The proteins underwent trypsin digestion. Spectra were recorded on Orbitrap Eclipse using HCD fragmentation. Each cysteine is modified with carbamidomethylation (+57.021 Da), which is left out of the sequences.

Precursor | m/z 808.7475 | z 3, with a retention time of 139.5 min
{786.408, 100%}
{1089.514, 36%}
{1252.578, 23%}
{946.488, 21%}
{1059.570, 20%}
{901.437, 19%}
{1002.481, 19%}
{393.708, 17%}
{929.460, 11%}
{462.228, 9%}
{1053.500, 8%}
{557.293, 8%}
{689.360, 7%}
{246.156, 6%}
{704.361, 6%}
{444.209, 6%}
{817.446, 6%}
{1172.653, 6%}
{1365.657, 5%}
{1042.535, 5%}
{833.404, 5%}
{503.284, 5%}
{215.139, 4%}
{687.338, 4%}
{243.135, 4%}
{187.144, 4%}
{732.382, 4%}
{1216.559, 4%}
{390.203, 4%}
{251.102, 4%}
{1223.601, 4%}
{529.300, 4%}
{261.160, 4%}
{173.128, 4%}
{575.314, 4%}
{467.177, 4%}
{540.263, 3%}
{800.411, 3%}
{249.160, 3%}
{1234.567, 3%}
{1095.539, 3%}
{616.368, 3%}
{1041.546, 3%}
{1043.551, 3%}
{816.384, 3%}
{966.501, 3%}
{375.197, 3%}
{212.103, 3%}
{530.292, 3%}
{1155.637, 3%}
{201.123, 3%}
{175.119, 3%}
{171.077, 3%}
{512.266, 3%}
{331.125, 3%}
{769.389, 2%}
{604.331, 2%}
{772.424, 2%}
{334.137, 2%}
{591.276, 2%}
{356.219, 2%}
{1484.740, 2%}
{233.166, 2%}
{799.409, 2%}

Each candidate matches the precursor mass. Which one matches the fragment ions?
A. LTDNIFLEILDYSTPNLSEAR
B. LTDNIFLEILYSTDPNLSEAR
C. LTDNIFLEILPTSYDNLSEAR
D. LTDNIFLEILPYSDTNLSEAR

LTDNIFLEILYSTDPNLSEAR, choice B.

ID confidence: 99%
Annotated peaks:
m/z 175.119: y1
m/z 246.156: y2
m/z 375.197: y3
m/z 462.228: y4
m/z 575.314: y5
m/z 689.360: y6
m/z 786.408: y7
m/z 393.708: y7++
m/z 901.437: y8
m/z 1002.481: y9
m/z 1089.514: y10
m/z 1252.578: y11
m/z 1365.657: y12
m/z 215.139: b2
m/z 444.209: b4
m/z 557.293: b5
m/z 704.361: b6
m/z 817.446: b7
m/z 946.488: b8
m/z 1059.570: b9
m/z 1172.653: b10
m/z 769.389: y7-NH3
m/z 1234.567: y11-H2O
m/z 540.263: b5-NH3
m/z 687.338: b6-NH3
m/z 800.411: b7-NH3
m/z 929.460: b8-NH3
m/z 1155.637: b10-NH3
m/z 187.144: a2
m/z 529.300: a5
m/z 173.128: internal-LS-CO
m/z 201.123: internal-LS
m/z 212.103: internal-PN
m/z 233.166: internal-IF-CO
m/z 243.135: internal-LE
m/z 251.102: internal-YS
m/z 261.160: internal-IF
m/z 331.125: internal-TDN
m/z 356.219: internal-LEI
m/z 390.203: internal-FLE
m/z 467.177: internal-YSTD
m/z 503.284: internal-IFLE